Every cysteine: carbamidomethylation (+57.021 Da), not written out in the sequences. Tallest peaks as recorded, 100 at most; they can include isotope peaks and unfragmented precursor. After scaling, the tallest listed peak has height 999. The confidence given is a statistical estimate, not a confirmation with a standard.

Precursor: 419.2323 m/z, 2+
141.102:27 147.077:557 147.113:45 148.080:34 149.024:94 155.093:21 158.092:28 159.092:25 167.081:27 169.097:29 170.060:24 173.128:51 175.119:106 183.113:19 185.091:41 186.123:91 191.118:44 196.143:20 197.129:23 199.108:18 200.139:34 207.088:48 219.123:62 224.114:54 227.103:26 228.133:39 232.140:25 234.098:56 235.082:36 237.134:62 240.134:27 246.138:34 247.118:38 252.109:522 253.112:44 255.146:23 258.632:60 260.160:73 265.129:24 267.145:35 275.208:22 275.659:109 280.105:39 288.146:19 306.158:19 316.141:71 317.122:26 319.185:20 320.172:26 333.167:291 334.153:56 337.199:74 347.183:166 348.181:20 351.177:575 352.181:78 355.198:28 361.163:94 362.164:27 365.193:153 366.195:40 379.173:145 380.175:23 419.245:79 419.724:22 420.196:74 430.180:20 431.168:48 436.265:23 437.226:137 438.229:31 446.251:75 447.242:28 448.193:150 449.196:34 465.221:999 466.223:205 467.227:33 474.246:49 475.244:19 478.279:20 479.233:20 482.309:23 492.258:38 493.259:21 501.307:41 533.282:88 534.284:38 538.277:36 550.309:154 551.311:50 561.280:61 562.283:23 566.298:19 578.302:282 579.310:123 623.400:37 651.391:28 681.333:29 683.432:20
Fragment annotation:
465.221	b4+
351.177	b3+
147.077	y1+
252.109	int(HN)
333.167	b3-H2O+
578.302	b5+
466.223	b4+ isotope
550.309	a5+
365.193	int(HNI)
448.193	b4-NH3+
437.226	a4+
579.310	b5+ isotope
186.123	a2+
352.181	b3+ isotope
260.160	y2+
237.134	int(VH)
561.280	b5-NH3+
334.153	b3-NH3+
224.114	int(HN-CO)
551.311	a5+ isotope
253.112	int(HN) isotope
366.195	int(HNI) isotope
228.133	int(NI)
449.196	b4-NH3+ isotope
148.080	y1+ isotope
200.139	int(NI-CO)
467.227	b4+ 2nd isotope
438.229	a4+ isotope
562.283	b5-NH3+ isotope
478.279	int(HNIL)
Hits:
1) NVHNILQ | 35%
2) NHVNILQ | 25%
Two adjacent residues could be the other way round.
Measured neutral mass: 836.450 Da

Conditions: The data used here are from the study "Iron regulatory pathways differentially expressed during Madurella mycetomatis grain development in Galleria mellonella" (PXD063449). Sampled organism(s): Madurella mycetomatis. Experimental condition: strain: MM55; material: mycelia; treatment: iron limitation; time: 7 days; medium: iron-deplete yeast nitrogen base with glucose and glutamine, pH 6.5; extract: SDS lysate, FASP tryptic digest. Cleavage enzyme: trypsin. Acquisition: HCD on Q Exactive.